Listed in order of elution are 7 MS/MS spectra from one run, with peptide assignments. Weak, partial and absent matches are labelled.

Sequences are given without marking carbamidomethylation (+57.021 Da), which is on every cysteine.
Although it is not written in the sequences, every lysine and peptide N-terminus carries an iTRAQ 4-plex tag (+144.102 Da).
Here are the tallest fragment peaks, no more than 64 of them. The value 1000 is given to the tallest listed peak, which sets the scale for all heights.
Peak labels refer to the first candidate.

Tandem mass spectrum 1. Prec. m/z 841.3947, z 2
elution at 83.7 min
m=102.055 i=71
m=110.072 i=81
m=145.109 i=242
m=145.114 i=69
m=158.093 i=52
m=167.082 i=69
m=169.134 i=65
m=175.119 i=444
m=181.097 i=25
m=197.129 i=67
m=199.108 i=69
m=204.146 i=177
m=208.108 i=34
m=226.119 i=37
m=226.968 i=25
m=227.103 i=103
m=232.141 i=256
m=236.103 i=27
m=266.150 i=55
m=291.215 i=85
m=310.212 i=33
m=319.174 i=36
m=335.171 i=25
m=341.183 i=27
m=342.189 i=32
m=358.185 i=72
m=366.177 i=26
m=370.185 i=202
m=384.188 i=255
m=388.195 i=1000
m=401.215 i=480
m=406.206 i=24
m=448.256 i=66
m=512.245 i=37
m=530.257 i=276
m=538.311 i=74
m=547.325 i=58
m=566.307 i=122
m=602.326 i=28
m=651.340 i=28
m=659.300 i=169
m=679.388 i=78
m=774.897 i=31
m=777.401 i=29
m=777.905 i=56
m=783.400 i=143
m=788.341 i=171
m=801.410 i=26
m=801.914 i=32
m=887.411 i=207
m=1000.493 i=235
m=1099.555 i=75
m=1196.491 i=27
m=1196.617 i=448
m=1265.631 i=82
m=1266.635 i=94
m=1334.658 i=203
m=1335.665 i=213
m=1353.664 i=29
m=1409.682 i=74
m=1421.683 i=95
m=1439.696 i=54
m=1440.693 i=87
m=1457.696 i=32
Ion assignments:
- 102.055: imm E
- 145.109: intact tag
- 158.093: y1-NH3+
- 169.134: int. PV-CO
- 175.119: y1+
- 197.129: int. PV
- 199.108: int. EP-CO
- 204.146: a1+
- 227.103: int. EP
- 232.141: b1+
- 310.212: int. PVL
- 319.174: b2+
- 384.188: y3-NH3+
- 388.195: b3-H3PO4+
- 401.215: y3+
- 512.245: y4-H2O+
- 530.257: y4+
- 659.300: y5+
- 788.341: y6+
- 887.411: y7+
- 1000.493: y8+
- 1099.555: y9+
- 1196.617: y10+
- 1265.631: y11-H3PO4+
- 1266.635: y11-H3PO4+ M+1
- 1409.682: b12-H3PO4+
Best match: SSS[+79.9663]PVLVEEEPER
Posterior probability: 0.99
Runners-up: -
Calculated mass: 1680.7729 Da; From protein: Phosphatase and actin regulator 4 (Phactr4, Q501J7)

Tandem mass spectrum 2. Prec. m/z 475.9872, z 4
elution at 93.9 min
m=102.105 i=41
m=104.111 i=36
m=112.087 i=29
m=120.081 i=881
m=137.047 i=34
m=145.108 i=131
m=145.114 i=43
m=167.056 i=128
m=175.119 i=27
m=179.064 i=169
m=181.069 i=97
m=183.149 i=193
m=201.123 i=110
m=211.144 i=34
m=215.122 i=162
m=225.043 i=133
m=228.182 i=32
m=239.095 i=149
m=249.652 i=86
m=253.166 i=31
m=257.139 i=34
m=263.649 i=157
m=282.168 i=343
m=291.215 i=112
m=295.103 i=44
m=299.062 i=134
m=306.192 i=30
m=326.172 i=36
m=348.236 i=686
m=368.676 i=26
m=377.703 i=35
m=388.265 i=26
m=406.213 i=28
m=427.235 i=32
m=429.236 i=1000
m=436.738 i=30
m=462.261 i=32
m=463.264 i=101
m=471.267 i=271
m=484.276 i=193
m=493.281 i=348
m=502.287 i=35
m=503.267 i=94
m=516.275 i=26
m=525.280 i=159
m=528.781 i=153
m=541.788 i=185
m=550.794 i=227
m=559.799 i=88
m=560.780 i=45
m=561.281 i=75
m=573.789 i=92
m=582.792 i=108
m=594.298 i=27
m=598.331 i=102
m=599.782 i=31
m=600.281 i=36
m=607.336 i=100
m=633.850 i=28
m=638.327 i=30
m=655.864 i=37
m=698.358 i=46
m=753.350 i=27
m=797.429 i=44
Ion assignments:
- 112.087: imm R-NH3
- 120.081: imm F
- 145.108: intact tag
- 183.149: int. PL-CO
- 211.144: int. PL
- 215.122: b2++
- 263.649: b3++
- 282.168: b1+
- 291.215: y1+
- 326.172: int. PLD
- 348.236: y2+
- 377.703: b5++
- 429.236: b2+
- 463.264: y3+
- 525.280: y8-H3PO4++
- 582.792: y9-H3PO4++
Best match: HFPLDLRTS[+79.9663]M[+15.9949]DGK
Posterior probability: 0.60
Runners-up: HFPLDLRT[+79.9663]SM[+15.9949]DGK, probability 0.40
The doubt is over which residue is modified.
From protein: AMP deaminase 2 (Ampd2, Q9DBT5)

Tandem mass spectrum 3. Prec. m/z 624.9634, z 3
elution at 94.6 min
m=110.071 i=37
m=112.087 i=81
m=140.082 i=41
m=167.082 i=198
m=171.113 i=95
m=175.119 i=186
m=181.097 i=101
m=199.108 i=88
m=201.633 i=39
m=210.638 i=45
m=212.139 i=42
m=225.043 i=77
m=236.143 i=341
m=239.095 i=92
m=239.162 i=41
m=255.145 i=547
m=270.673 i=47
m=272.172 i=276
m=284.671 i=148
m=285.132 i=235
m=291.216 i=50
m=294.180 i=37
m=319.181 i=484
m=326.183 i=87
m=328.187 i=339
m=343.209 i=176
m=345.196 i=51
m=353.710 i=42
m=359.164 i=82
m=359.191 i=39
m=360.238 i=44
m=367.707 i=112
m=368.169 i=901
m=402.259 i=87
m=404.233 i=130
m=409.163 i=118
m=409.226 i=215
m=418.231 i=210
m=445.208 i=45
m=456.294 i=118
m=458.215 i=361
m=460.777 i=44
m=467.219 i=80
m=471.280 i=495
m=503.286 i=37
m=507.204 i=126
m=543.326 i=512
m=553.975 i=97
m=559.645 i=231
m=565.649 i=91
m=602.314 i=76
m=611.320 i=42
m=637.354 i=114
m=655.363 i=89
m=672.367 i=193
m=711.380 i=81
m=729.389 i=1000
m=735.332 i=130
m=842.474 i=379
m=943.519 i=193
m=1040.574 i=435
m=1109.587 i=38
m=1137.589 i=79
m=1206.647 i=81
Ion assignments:
- 112.087: imm R-NH3
- 171.113: int. LG
- 175.119: y1+
- 181.097: int. PT-H2O
- 199.108: int. PT
- 201.633: b2++
- 236.143: b3-H3PO4++
- 255.145: y2-NH3+
- 272.172: y2+
- 284.671: b4-H3PO4++
- 285.132: b3++
- 326.183: y3-NH3+
- 343.209: y3+
- 368.169: b5-H3PO4++
- 402.259: b2+
- 456.294: y4+
- 467.219: b7-H3PO4++
- 471.280: b3-H3PO4+
- 507.204: b7-H2O++
- 543.326: y5+
- 672.367: y6+
- 711.380: y7-H2O+
- 729.389: y7+
- 735.332: b5-H3PO4+
- 842.474: y8+
- 943.519: y9+
- 1040.574: y10+
- 1109.587: y11-H3PO4+
- 1206.647: y12-H3PO4+
Best match: TRS[+79.9663]PS[+79.9663]PTLGESLAPR
Posterior probability: 0.99
Runners-up: -
Calculated mass: 1871.8665 Da; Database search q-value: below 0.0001; From protein: Pleckstrin homology-like domain family B member 1 (Phldb1, Q6PDH0)

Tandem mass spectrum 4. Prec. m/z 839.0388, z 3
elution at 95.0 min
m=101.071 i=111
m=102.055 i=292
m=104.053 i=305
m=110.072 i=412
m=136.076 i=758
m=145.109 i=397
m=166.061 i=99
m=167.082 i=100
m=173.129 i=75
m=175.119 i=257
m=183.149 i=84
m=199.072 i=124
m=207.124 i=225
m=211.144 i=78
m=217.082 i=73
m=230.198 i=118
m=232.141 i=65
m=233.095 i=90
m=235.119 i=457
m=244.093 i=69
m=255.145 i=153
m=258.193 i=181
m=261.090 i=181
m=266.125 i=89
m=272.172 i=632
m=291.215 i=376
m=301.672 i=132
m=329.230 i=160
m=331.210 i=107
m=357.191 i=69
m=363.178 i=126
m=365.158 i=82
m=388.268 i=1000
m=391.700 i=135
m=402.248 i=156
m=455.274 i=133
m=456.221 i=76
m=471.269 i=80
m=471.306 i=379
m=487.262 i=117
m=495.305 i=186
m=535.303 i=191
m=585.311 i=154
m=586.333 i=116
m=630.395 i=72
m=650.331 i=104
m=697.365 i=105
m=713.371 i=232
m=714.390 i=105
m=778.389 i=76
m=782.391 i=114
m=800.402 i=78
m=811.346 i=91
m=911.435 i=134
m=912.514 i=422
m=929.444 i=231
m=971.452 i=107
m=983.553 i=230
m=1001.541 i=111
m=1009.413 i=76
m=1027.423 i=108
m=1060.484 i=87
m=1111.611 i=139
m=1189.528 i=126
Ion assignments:
- 101.071: imm Q
- 102.055: imm E
- 104.053: imm M
- 136.076: imm Y
- 145.109: intact tag
- 232.141: b1+
- 291.215: y1+
- 331.210: b2+
- 388.268: y2+
- 402.248: b3+
- 471.269: b4-H3PO4+
- 471.306: y3-CH4SO+
- 535.303: y3+
- 585.311: b5-H3PO4+
- 586.333: y4-CH4SO+
- 650.331: y4+
- 713.371: b6-H3PO4+
- 714.390: y5-CH4SO+
- 778.389: y5+
- 800.402: b7-H3PO4+
- 811.346: b6+
- 929.444: b8-H3PO4+
- 1001.541: y8-CH4SO+
- 1009.413: b8-H2O+
- 1027.423: b8+
- 1060.484: b9-H3PO4+
- 1189.528: b10-H3PO4+
Best match: SVAS[+79.9663]NQSEMEYSSLQDM[+15.9949]PK
Posterior probability: 0.99
Runners-up: -
Calculated mass: 2514.0899 Da; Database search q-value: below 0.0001; From protein: Cell cycle and apoptosis regulator protein 2 (Ccar2, Q8VDP4)

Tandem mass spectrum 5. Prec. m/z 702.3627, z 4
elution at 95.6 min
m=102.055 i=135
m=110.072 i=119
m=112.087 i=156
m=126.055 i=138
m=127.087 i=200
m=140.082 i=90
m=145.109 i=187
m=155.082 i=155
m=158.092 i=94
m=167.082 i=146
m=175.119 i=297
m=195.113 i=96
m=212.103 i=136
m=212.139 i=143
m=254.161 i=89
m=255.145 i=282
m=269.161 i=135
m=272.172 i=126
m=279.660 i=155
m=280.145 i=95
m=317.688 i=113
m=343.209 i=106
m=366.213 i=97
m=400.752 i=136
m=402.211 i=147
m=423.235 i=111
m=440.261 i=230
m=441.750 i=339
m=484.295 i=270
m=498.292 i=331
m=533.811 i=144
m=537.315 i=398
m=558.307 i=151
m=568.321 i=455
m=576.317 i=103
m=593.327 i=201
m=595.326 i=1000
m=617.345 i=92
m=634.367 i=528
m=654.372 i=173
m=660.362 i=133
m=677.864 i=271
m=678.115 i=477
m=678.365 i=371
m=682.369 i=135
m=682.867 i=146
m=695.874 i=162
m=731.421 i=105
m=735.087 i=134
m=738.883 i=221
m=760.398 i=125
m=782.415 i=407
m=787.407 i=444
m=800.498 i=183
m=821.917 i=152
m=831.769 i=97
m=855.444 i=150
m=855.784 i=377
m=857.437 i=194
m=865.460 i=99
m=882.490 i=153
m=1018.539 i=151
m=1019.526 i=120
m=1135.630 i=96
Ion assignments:
- 102.055: imm E
- 112.087: imm R-NH3
- 127.087: int. GP-CO
- 145.109: intact tag
- 155.082: int. GP
- 158.092: y1-NH3+
- 175.119: y1+
- 195.113: int. PP
- 212.103: int. PN
- 254.161: y2-H2O+
- 255.145: y2-NH3+
- 272.172: y2+
- 279.660: b4++
- 343.209: y3+
- 402.211: b3+
- 441.750: b7++
- 498.292: b8++
- 533.811: b9++
- 558.307: b4+
- 568.321: b10-H3PO4++
- 595.326: y12++
- 654.372: b5-NH3+
- 660.362: b12-H3PO4++
- 677.864: precursor-H3PO4++++
- 678.115: precursor-H3PO4++++ M+1
- 678.365: precursor-H3PO4++++ M+2
- 738.883: y15++
- 760.398: b14-H3PO4++
- 782.415: y8+
- 787.407: y16++
- 821.917: y17-H3PO4++
- 857.437: y18-H3PO4++
- 865.460: b7-NH3+
- 882.490: b7+
- 1018.539: y10-NH3+
- 1019.526: y21-H3PO4++
- 1135.630: b10-H3PO4+
Best match: AADRLPNLAS[+79.9663]PSAEGPPRPSPGTAPR
Posterior probability: 0.99
Runners-up: -
Calculated mass: 2805.4045 Da; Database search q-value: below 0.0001; From protein: Target of Myb1 membrane trafficking protein (Tom1, O88746)

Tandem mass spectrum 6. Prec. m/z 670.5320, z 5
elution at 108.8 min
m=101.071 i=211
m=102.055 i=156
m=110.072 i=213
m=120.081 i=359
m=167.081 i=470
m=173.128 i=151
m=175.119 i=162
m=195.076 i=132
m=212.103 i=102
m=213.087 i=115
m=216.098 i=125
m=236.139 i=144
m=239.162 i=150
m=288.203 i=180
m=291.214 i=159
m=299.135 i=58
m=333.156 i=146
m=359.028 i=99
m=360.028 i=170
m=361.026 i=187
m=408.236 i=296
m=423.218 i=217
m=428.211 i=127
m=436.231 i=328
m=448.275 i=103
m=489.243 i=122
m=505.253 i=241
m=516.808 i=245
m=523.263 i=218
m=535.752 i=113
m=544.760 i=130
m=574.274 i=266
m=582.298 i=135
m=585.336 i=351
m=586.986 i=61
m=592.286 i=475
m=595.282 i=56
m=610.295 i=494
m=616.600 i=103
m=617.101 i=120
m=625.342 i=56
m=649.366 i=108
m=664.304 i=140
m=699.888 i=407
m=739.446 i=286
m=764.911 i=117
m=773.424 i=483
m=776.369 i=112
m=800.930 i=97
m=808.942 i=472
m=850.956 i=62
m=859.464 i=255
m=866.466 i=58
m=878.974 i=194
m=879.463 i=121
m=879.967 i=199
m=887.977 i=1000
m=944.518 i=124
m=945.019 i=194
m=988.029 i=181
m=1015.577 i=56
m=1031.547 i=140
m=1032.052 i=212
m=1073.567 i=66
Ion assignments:
- 101.071: imm Q
- 110.072: imm H
- 120.081: imm F
- 175.119: y1+
- 216.098: int. SQ
- 408.236: a3+
- 436.231: b3+
- 448.275: y8++
- 505.253: b4-H2O+
- 516.808: y9++
- 523.263: b4+
- 582.298: a5+
- 585.336: y10++
- 592.286: b5-H2O+
- 610.295: b5+
- 649.366: y11++
- 699.888: y12++
- 739.446: y7+
- 764.911: y13-NH3++
- 773.424: y13++
- 776.369: b7-H3PO4+
- 808.942: y14++
- 850.956: y15-NH3++
- 859.464: y15++
- 878.974: y16-H2O++
- 879.463: y16-NH3++
- 879.967: y16-NH3++ M+1
- 887.977: y16++
- 944.518: y17++
- 945.019: y17++ M+1
- 988.029: y18++
- 1015.577: y9-NH3+
- 1031.547: y19++
- 1032.052: y19++ M+1
- 1073.567: y20-NH3++
Best match: SGFSSPS[+79.9663]PSQTSSLGTAFTQHHRPVITGPR
Posterior probability: 0.80
Runners-up: SGFSSPSPS[+79.9663]QTSSLGTAFTQHHRPVITGPR, probability 0.10
The doubt is over which residue is modified.
From protein: Nuclear factor 1 A-type (Nfia, Q02780)

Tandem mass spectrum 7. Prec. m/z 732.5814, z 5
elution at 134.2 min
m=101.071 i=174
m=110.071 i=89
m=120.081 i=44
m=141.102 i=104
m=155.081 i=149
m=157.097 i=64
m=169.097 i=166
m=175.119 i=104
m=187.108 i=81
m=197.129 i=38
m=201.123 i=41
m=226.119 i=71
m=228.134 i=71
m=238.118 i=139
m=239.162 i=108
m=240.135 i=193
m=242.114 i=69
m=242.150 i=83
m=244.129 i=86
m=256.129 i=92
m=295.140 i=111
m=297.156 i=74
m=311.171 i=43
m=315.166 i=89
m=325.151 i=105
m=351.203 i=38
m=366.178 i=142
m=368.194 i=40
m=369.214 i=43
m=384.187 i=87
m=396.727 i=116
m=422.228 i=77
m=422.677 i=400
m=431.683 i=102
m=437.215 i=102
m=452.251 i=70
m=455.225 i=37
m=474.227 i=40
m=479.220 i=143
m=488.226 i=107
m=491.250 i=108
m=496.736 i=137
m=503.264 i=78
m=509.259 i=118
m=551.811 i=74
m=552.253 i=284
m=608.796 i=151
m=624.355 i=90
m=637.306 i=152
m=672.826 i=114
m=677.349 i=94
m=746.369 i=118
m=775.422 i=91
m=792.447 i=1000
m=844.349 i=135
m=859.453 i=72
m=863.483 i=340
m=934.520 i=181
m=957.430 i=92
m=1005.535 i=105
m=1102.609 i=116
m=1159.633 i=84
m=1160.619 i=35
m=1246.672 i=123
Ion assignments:
- 101.071: imm Q
- 110.071: imm H
- 141.102: int. PA-CO
- 155.081: int. PG
- 157.097: int. GV
- 169.097: int. PA
- 175.119: y1+
- 187.108: int. VS
- 201.123: int. SL
- 226.119: int. GPA
- 228.134: int. GAV
- 238.118: int. PAS-H2O
- 240.135: int. PAA
- 242.114: int. SPG
- 242.150: int. LQ
- 244.129: int. SGV
- 256.129: int. PAS
- 297.156: int. GPAA
- 311.171: int. PAAA
- 315.166: int. GAVS
- 368.194: int. PAAQ
- 369.214: int. PASL
- 396.727: y7++
- 422.228: b3-H2O+
- 422.677: b7-H2O++
- 431.683: b7++
- 479.220: b8-H2O++
- 488.226: b8++
- 503.264: b9-H3PO4++
- 509.259: b4-H3PO4+
- 551.811: y11++
- 552.253: b9++
- 608.796: b10++
- 624.355: y5+
- 637.306: b11++
- 672.826: b12++
- 677.349: b6-H3PO4+
- 775.422: y7-NH3+
- 792.447: y7+
- 844.349: b7-H2O+
- 863.483: y8+
- 934.520: y9+
- 957.430: b8-H2O+
- 1102.609: y11+
- 1159.633: y12+
- 1246.672: y13+
Best match: AHSS[+79.9663]PASLQLGAVSPGTLTASGVVSGPAAAPAAQHLR
Posterior probability: 0.50
Runners-up: AHS[+79.9663]SPASLQLGAVSPGTLTASGVVSGPAAAPAAQHLR, probability 0.40
The doubt is over which residue is modified.
From protein: Transcriptional coactivator YAP1 (Yap1, P46938)

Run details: The sample under study is from Mus musculus. Sample details: material: primary astrocytes; extract: singly phosphorylated peptides; fraction: 2. Protein cleavage by trypsin. The instrument in this experiment was Q Exactive.